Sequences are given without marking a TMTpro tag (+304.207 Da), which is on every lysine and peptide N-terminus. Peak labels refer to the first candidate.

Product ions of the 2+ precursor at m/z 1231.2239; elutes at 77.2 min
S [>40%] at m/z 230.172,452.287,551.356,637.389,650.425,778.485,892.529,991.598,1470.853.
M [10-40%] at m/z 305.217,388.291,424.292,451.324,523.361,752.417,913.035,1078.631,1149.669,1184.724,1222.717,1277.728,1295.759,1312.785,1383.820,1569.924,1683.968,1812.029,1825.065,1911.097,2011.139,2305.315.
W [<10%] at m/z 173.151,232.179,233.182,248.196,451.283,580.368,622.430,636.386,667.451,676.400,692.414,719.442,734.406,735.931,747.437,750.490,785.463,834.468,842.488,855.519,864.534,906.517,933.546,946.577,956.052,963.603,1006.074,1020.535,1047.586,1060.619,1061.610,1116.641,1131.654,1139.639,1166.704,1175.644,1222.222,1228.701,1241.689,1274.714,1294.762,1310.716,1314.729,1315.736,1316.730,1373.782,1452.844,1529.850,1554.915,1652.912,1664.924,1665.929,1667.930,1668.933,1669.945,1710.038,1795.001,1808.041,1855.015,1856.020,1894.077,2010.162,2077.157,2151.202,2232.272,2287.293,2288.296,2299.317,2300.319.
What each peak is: 305.217 = cleaved tag, 424.292 = a(1)+, 451.324 = y(1)+, 452.287 = b(1)+, 523.361 = a(2)+, 551.356 = b(2)+, 580.368 = y(2)+, 622.430 = a(3)+, 637.389 = y(3)+, 650.425 = b(3)+, 676.400 = int QKD, 692.414 = y(7)++, 719.442 = int SAQK, 734.406 = y(4)-H2O+, 735.931 = y(8)++, 747.437 = int AQKD, 750.490 = a(4)+, 752.417 = y(4)+, 778.485 = b(4)+, 785.463 = y(9)++, 842.488 = y(10)++, 855.519 = b(10)++, 864.534 = a(5)+, 892.529 = b(5)+, 906.517 = y(11)++, 913.035 = b(11)++, 956.052 = y(12)++, 963.603 = a(6)+, 991.598 = b(6)+, 1006.074 = b(13)++, 1060.619 = b(7)-H2O+, 1061.610 = b(7)-NH3+, 1078.631 = b(7)+, 1131.654 = b(8)-H2O+, 1149.669 = b(8)+, 1166.704 = y(5)-H2O+, 1184.724 = y(5)+, 1222.222 = precursor-H2O++, 1222.717 = precursor-NH3++, 1277.728 = b(9)+, 1294.762 = y(6)-H2O+, 1295.759 = y(6)-NH3+, 1312.785 = y(6)+, 1383.820 = y(7)+, 1452.844 = y(8)-H2O+, 1470.853 = y(8)+, 1569.924 = y(9)+, 1683.968 = y(10)+, 1710.038 = b(10)+, 1795.001 = y(11)-NH3+, 1808.041 = b(11)-NH3+, 1812.029 = y(11)+, 1825.065 = b(11)+, 1894.077 = y(12)-NH3+, 1911.097 = y(12)+, 2010.162 = y(13)+, 2011.139 = b(13)+
Best candidate: FVVQNVSAQKDGEK (99%)
Modified residues: only the fixed ones
Calculated mass: 2460.4158 Da
Error: +7.1 ppm
Explained intensity: 80%
Bonds covered: 13 of 13
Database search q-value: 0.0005
Species: Mus musculus
Order not fixed by the main ion series: none

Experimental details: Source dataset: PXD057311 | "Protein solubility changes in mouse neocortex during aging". The sample analysed here came from Mus musculus. The peptides result from digestion with trypsin. The mass spectrometer used was Orbitrap Exploris 480, with HCD as the fragmentation method.